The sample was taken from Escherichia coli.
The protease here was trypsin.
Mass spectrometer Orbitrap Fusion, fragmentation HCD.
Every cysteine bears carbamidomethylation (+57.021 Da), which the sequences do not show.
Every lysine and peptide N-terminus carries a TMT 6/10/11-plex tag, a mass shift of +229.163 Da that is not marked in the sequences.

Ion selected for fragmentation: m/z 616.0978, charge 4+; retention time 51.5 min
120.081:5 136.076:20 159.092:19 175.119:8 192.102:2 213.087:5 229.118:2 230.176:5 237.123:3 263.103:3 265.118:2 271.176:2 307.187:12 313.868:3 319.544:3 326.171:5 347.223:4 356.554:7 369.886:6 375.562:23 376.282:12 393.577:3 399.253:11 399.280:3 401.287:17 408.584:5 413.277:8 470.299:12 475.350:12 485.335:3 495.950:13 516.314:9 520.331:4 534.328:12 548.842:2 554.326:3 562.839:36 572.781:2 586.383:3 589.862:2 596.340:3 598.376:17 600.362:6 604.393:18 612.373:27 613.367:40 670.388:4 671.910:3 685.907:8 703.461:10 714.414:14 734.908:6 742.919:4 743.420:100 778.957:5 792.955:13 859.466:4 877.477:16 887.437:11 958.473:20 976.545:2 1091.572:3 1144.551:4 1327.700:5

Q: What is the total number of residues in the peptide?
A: The peptide is 17 residues long.

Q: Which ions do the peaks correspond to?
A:
F immonium	120.081
Y immonium	136.076
y1	175.119
PD internal	213.087
DI internal	229.118
YT-28 internal	237.123
FD internal	263.103
YT internal	265.118
y2-17	271.176
y5(2+)	307.187
b4(3+)	313.868
PDI internal	326.171
b5(3+)	356.554
b6(3+)	375.562
y3	401.287
b7(3+)	408.584
b3(2+)	413.277
b4(2+)	470.299
b9(3+)	495.950
y4	516.314
b5(2+)	534.328
b6-17(2+)	554.326
b6(2+)	562.839
y5-17	596.340
b7(2+)	612.373
y5	613.367
b8(2+)	685.907
y6	714.414
b9-17(2+)	734.908
b9(2+)	743.420
b10(2+)	792.955
y7-18	859.466
y7	877.477
y15(2+)	887.437
y8	976.545
y9	1091.572

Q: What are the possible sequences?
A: KTHNQGVFDVYTPDILR
ID confidence: 0.99

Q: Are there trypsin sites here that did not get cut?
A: After K1; 1 in total.

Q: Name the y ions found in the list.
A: y1, y3, y4, y5, y6, y7, y8, y9 and y15.

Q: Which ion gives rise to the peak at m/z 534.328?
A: The ion b5(2+) accounts for m/z 534.328: the first 5 residues (KTHNQ), charge 2+.

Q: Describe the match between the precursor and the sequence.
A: By calculation the m/z is 616.0955, which means an error of +3.7 ppm.